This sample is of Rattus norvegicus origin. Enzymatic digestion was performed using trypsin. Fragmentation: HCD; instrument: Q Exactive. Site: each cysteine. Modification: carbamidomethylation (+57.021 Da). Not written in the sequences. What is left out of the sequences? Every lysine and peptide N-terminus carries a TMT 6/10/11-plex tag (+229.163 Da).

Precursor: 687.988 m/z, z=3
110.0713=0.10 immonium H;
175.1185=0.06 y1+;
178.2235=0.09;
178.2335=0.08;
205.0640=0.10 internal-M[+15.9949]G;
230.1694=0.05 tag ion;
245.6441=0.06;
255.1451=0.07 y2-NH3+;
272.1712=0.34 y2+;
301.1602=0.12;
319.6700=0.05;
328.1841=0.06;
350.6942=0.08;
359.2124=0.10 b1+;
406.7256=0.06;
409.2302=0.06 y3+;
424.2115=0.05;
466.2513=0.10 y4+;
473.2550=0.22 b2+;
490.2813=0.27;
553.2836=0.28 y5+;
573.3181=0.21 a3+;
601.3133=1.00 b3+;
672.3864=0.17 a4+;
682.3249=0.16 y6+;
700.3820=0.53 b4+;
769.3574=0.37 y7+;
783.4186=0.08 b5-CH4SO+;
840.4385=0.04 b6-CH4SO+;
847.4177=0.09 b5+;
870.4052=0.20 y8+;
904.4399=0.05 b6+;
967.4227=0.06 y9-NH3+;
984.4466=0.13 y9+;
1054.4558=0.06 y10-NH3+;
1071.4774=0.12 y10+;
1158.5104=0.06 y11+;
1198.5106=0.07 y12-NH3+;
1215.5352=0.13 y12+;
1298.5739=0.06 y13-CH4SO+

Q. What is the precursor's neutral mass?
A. 2060.942 Da, found by subtracting 1.00728 from the m/z and multiplying the difference by 3.

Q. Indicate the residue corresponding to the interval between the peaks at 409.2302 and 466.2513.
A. The two peaks differ by 57.0211; this matches glycine (G), residue mass 57.0215.

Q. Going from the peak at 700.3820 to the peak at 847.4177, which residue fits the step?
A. Gap: 147.0357 | Match: methionine (M) with oxidation | Residue mass: 147.0354

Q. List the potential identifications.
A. ENQVM[+15.9949]GSSNTSESGHPR
Estimated confidence: 99%